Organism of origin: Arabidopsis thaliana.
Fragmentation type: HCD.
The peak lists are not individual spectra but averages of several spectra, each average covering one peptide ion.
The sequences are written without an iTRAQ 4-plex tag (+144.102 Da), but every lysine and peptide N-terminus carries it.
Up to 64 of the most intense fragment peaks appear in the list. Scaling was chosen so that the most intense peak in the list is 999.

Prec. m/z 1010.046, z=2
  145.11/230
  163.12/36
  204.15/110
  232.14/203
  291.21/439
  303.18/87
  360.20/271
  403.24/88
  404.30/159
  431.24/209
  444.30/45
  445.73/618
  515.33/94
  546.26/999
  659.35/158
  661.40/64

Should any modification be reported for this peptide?
Modifications to report: none.

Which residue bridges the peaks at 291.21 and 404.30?
A gap of 113.09 fits leucine or isoleucine (L/I), residue mass 113.08.

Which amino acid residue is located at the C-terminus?
Lysine (K).

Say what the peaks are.
145.11 = whole tag, 204.15 = a1, 232.14 = b1, 291.21 = y1, 303.18 = b2, 360.20 = b3, 403.24 = a4, 404.30 = y2, 431.24 = b4, 515.33 = y3-NH3, 546.26 = b5, 659.35 = b6, 661.40 = y4

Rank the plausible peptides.
SAGADIVGSDDLIEQIK (prob. 99%)

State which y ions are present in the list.
y1, y2 and y4.

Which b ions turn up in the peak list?
b1, b2, b3, b4, b5 and b6.

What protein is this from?
Large ribosomal subunit protein uL1c (RPL1, Q9LY66), residues 197 to 213.